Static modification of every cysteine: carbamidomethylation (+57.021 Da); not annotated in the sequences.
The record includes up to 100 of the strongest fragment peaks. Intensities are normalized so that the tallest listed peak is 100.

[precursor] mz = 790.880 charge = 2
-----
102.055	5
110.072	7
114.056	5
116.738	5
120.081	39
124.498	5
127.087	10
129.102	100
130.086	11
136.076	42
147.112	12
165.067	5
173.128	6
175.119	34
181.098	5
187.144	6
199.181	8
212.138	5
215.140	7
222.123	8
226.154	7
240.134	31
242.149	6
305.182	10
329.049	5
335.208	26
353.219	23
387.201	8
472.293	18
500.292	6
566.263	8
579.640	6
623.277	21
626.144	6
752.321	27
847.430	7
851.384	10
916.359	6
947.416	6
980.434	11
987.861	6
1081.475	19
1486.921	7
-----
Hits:
#1 (-17.03)-QKLFTEVEGTCTGK, 0.90
Modifications: cyclisation to pyroglutamate on the N-terminus | Theoretical neutral mass: 1579.7552 Da | Protein match: DNA-directed RNA polymerase II subunit RPB7 (POLR2G, P62487) | Protein's organism: Homo sapiens
Fragment annotation:
* 147.112 = y1
* 305.182 = y3
* 566.263 = y5
* 623.277 = y6
* 752.321 = y7
* 851.384 = y8
* 980.434 = y9
* 1081.475 = y10
* 240.134 = b2
* 353.219 = b3
* 500.292 = b4
* 129.102 = y1-H2O
* 130.086 = y1-NH3
* 222.123 = b2-H2O
* 335.208 = b3-H2O
* 212.138 = a2
* 472.293 = a4
* 102.055 = imm. E
* 120.081 = imm. F

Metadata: Sampled organism(s): Homo sapiens. Sample conditions: strain: HUVEC (primary human umbilical vein endothelial cells); material: endothelial cells; treatment: interleukin 1-beta; extract: nuclear protein fraction; method: label-free DDA, Q Exactive. Cleavage enzyme: trypsin. Fragmentation method: HCD.